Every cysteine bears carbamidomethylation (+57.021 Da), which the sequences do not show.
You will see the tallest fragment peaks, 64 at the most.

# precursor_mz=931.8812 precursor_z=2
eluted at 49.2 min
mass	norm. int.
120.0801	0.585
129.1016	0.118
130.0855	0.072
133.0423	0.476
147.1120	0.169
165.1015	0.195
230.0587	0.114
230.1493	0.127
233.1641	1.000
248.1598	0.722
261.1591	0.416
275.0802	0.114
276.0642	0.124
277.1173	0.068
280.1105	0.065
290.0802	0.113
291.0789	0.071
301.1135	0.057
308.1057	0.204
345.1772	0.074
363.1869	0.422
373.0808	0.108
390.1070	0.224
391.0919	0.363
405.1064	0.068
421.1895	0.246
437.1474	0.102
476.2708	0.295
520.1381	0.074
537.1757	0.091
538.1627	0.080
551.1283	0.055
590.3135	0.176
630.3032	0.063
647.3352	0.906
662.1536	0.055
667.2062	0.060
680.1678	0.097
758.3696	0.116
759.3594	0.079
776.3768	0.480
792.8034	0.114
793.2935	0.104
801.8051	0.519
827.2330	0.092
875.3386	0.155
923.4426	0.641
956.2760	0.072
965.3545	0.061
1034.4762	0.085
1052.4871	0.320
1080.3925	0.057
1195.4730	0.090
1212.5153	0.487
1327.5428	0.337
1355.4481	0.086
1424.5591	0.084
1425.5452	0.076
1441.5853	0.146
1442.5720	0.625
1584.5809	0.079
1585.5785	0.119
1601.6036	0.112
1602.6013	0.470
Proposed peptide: IFCN[Deamidated]DCEFEGNLDTK
Est. probability: 99%
Modifications: deamidation on N4
Molecular formula: C78H115N19O30S2
Monoisotopic mass: 1861.7499 Da
Precursor mass error: -1.1 ppm
Backbone bonds with an ion: 14 of 14
Neutral mass: 1861.748 Da
Residues whose order the peaks leave open: none
Annotated peaks:
* 147.1120 = y1
* 248.1598 = y2
* 363.1869 = y3
* 476.2708 = y4
* 590.3135 = y5
* 647.3352 = y6
* 776.3768 = y7
* 923.4426 = y8
* 1052.4871 = y9
* 1212.5153 = y10
* 1327.5428 = y11
* 1442.5720 = y12
* 1602.6013 = y13
* 801.8051 = y13++
* 875.3386 = y14++
* 261.1591 = b2
* 421.1895 = b3
* 129.1016 = y1-H2O
* 130.0855 = y1-NH3
* 230.1493 = y2-H2O
* 345.1772 = y3-H2O
* 630.3032 = y6-NH3
* 758.3696 = y7-H2O
* 1034.4762 = y9-H2O
* 1424.5591 = y12-H2O
* 1425.5452 = y12-NH3
* 1584.5809 = y13-H2O
* 1585.5785 = y13-NH3
* 792.8034 = y13-H2O++
* 793.2935 = y13-NH3++
* 233.1641 = a2
* 276.0642 = internal CN[Deamidated]
* 277.1173 = internal EF
* 280.1105 = internal FC-CO
* 290.0802 = internal CE
* 301.1135 = internal EGN
* 308.1057 = internal FC
* 391.0919 = internal CN[Deamidated]D
* 405.1064 = internal DCE
* 437.1474 = internal CEF
* 538.1627 = internal FCN[Deamidated]D
* 120.0801 = imm(F)
* 133.0423 = imm(C(cam))

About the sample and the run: Source species: Methanococcus maripaludis. Sample conditions: material: Strep-Tactin affinity-purified protein complexes. Digestion of the proteins employed trypsin. Analysis was carried out on Orbitrap Fusion Lumos.